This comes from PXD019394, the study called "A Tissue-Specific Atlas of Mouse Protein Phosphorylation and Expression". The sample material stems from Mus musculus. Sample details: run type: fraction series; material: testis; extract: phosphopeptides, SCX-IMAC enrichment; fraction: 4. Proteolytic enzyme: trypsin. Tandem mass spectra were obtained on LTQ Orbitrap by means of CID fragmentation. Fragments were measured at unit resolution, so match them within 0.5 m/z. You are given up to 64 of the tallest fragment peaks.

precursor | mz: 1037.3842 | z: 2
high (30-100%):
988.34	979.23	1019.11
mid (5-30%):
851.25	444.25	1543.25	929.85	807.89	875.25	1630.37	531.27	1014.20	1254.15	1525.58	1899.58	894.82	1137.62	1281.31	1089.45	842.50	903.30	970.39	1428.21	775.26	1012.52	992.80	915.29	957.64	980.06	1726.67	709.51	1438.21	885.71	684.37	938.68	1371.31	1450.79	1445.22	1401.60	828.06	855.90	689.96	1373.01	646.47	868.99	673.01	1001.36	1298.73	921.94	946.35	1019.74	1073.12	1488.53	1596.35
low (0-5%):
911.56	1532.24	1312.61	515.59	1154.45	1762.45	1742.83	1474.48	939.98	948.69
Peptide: [Gln->pyro-Glu]-QSSSSAGDS[Phospho]DGEQEDSPATR [85%] or [Gln->pyro-Glu]-QSSSS[Phospho]AGDSDGEQEDSPATR [10%]
Share of listed intensity explained: 47% | Bond coverage: 11 of 19 | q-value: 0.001 | Protein match: N-alpha-acetyltransferase 38, NatC auxiliary subunit (Naa38, Q9D2U5) | Location: 21-40 | Protein's organism: Mus musculus | Observed mass: 2072.754 Da | Residues whose order the peaks leave open: Q1-S3, A6-D8, S9-D10, G11-E12, P17-T19
Peak identities, assuming the first: 444.25 y(4), 531.27 y(5), 646.47 y(6), 775.26 y(7), 807.89 y(15)^2, 851.25 y(16)^2, 885.71 y(17)-18^2, 894.82 y(17)^2, 903.30 y(8), 988.34 parent-98^2, 1014.20 a(11) or y(9)-18, 1073.12 b(12)-98, 1089.45 y(10), 1281.31 b(13)-18, 1371.31 y(12), 1428.21 b(14), 1445.22 b(15)-98, 1525.58 y(14)-18 or b(15)-18, 1532.24 b(16)-98, 1543.25 b(15) or y(14), 1596.35 y(15)-18, 1630.37 b(16), 1899.58 b(19)